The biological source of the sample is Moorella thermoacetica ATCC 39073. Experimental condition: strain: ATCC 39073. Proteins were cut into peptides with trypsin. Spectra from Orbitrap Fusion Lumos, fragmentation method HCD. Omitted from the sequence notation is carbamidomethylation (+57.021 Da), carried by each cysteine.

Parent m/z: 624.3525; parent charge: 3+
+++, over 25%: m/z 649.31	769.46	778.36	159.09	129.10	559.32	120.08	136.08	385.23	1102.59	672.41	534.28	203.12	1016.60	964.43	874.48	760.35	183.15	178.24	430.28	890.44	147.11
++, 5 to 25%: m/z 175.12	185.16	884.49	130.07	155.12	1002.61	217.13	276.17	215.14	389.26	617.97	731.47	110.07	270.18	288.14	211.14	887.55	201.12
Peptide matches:
1) IVALHDGPALDPLEAAIR: probable, 90%
Mods: none
Error: +2.4 ppm
Matched intensity: 31%
Backbone bonds with an ion: 7 of 17
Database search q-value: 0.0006
Neutral mass: 1870.036 Da
Order not fixed by the main ion series: I1-A9, A15-I17
Matched peaks:
mz,ion
110.07,imm. H
175.12,y1
185.16,a2
385.23,y7^2
430.28,y4
559.32,y5
672.41,y6
769.46,y7
874.48,b9
884.49,y8
1102.59,b11
Likely interfering peptide: FKLPNGFTWEDGSGSVK, charge 3, m/z 623.64; its peaks: y1 147.11, b2 276.17, b3 389.26, y7 649.31, y8 778.36, y9 964.43